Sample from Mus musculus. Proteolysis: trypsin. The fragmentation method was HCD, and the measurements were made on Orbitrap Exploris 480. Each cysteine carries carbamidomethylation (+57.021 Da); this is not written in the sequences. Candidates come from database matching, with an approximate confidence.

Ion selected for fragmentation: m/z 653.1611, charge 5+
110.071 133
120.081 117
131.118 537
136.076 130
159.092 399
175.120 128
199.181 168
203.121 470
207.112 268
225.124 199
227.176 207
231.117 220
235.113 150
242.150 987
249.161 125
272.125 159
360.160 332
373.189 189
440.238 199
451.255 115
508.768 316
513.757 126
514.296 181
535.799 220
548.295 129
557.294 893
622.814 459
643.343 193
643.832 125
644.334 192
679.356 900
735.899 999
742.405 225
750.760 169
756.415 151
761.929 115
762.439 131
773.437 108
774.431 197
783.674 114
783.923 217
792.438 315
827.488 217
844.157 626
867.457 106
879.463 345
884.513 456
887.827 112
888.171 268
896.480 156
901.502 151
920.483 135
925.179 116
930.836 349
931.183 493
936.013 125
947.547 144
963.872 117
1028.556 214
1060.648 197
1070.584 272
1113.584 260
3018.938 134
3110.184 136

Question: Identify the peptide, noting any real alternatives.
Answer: LQMVEMPLAHKLSSLIILMPHHVEPLER
Estimated confidence: firm, 99%

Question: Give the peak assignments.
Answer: [(110.07, "imm. H"), (175.12, "y1"), (199.18, "int. LI-CO"), (203.12, "int. MV-CO"), (225.12, "b2-NH3"), (227.18, "int. LI"), (231.12, "int. MV"), (242.15, "b2"), (360.16, "int. MVE"), (373.19, "b3"), (440.24, "y7++"), (508.77, "y8++"), (514.30, "y4"), (548.30, "y9-H2O++"), (557.29, "y9++"), (622.81, "y10++"), (643.34, "y5"), (679.36, "y11++"), (735.90, "y12++"), (742.41, "y6"), (783.92, "y13-NH3++"), (792.44, "y13++"), (844.16, "y22+++"), (879.46, "y7"), (887.83, "y23+++"), (896.48, "b16++"), (930.84, "y24+++"), (936.01, "y16++"), (963.87, "y25+++"), (1113.58, "y9")]

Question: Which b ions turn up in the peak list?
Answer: b2, b3 and b16.

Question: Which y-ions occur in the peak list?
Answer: y1, y4, y5, y6, y7, y8, y9, y10, y11, y12, y13, y16, y22, y23, y24 and y25.